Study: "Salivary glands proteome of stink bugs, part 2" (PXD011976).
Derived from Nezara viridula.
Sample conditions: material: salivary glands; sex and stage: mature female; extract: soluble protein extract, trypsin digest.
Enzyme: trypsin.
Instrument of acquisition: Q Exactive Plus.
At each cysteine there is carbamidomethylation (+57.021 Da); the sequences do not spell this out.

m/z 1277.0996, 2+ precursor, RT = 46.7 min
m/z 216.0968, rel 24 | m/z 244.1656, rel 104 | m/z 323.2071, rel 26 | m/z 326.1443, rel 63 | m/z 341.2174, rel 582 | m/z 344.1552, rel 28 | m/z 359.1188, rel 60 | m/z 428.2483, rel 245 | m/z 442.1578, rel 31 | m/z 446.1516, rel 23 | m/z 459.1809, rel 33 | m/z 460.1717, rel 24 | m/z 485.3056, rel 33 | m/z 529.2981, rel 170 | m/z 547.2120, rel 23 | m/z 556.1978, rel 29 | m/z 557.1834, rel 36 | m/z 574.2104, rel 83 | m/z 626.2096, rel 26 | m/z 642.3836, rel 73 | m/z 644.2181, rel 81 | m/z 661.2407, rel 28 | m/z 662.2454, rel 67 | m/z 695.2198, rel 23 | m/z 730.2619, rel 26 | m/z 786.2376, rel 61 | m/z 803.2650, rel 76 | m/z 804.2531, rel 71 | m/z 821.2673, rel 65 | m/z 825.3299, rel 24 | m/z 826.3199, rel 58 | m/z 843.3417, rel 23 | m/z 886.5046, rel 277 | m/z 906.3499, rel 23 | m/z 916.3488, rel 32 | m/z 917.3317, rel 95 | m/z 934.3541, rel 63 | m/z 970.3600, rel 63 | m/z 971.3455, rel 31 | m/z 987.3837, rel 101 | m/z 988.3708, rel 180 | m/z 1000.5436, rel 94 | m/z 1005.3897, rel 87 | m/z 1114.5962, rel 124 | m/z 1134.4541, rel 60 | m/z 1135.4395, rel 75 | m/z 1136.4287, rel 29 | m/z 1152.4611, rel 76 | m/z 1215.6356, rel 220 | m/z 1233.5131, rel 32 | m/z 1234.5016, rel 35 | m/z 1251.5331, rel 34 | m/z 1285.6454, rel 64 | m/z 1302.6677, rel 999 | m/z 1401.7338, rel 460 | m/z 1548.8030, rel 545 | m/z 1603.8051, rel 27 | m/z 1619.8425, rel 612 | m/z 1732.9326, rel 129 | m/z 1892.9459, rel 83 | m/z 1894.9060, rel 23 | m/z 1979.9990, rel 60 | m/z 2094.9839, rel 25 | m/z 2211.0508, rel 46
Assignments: y2 +PK = 244.1656 | y3 +P = 341.2174 | y4 +S = 428.2483 | y5 +T = 529.2981 | y6 +L = 642.3836 | y8 +PF = 886.5046 | y9 +N = 1000.5436 | y10 +N = 1114.5962 | y11 +T = 1215.6356 | y12 +S = 1302.6677 | y13 +V = 1401.7338 | y14 +F = 1548.8030 | y15 +A = 1619.8425 | y16 +I = 1732.9326 | y17 +C = 1892.9459 | y18 +S = 1979.9990 | b2 +NT = 216.0968 | b3 +Q = 344.1552 | b4 +D = 459.1809 | b5 +D = 574.2104 | b6 +S = 661.2407 | b7 +C = 821.2673 | b8 +I = 934.3541 | b9 +A = 1005.3897 | b10 +F = 1152.4611 | b11 +V = 1251.5331 | y3-H2O = 323.2071 | y12-NH3 = 1285.6454 | b3-H2O = 326.1443 | b4-NH3 = 442.1578 | b5-H2O = 556.1978 | b5-NH3 = 557.1834 | b6-NH3 = 644.2181 | b7-H2O = 803.2650 | b7-NH3 = 804.2531 | b8-H2O = 916.3488 | b8-NH3 = 917.3317 | b9-H2O = 987.3837 | b9-NH3 = 988.3708 | b10-H2O = 1134.4541 | b10-NH3 = 1135.4395 | b11-H2O = 1233.5131 | b11-NH3 = 1234.5016 | QDD internal = 359.1188 | QDDS internal = 446.1516
Assignment: NTQDDSCIAFVSTNNPFLTSPPK (99%)
Modified residues: only the fixed ones; Elemental formula: C110H169N29O39S; Precursor error: -0.3 ppm; Share of listed intensity explained: 91%; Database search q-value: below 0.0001; Protein: Uncharacterized protein (NEZAVI_LOCUS12840, A0A9P0HLX6); Position in protein: 363-385; Species: Nezara viridula; Stretches of unproven order: N1-T2, P16-F17, P22-K23